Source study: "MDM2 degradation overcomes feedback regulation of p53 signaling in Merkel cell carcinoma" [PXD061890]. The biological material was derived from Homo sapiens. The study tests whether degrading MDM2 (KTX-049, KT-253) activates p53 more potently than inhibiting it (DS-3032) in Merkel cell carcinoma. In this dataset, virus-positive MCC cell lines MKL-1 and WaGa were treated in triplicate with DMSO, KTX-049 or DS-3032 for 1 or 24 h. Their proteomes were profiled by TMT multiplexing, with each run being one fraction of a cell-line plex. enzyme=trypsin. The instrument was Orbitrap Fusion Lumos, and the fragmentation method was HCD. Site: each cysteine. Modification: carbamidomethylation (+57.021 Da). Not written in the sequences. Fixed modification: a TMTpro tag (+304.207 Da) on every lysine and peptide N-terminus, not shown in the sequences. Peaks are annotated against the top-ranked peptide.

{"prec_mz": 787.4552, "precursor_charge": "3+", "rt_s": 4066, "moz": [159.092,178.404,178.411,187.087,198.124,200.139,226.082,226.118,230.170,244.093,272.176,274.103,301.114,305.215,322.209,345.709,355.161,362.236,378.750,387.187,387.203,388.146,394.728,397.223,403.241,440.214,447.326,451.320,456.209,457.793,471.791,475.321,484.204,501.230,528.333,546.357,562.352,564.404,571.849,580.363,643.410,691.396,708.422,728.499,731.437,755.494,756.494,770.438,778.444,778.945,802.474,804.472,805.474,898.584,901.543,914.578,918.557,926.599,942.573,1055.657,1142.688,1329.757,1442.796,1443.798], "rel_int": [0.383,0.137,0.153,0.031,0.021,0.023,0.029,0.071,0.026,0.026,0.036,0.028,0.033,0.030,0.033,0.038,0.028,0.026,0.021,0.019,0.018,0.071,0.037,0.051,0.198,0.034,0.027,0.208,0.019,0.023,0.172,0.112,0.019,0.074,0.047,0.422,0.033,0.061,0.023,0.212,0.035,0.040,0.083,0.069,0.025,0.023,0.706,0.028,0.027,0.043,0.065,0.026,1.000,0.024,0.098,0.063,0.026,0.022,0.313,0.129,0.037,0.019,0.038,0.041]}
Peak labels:
- immonium W, 159.092
- internal PQ-CO, 198.124
- internal EN-H2O, 226.082
- internal PQ, 226.118
- internal EN, 244.093
- internal SGE, 274.103
- internal GEN, 301.114
- intact tag, 305.215
- y3-H2O++, 345.709
- internal PQE, 355.161
- b1, 362.236
- internal ISGE, 387.187
- internal WIS, 387.203
- internal SGEN, 388.146
- y4-NH3++, 394.728
- internal PIW, 397.223
- y4++, 403.241
- a2, 447.326
- y1, 451.320
- b2, 475.321
- b3, 546.357
- y2-H2O, 562.352
- y2, 580.363
- b4, 643.410
- y3-NH3, 691.396
- y3, 708.422
- a5, 728.499
- b5, 756.494
- y4, 805.474
- a6, 914.578
- y5, 918.557
- b6, 942.573
- b7, 1055.657
- b8, 1142.688
- b11, 1442.796
- b11 iso1, 1443.798
Putative peptide: GIAPIWISGENIPQEK - 0.99
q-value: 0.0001; Protein match: Programmed cell death protein 2 (PDCD2, Q16342); Position in protein: 261-276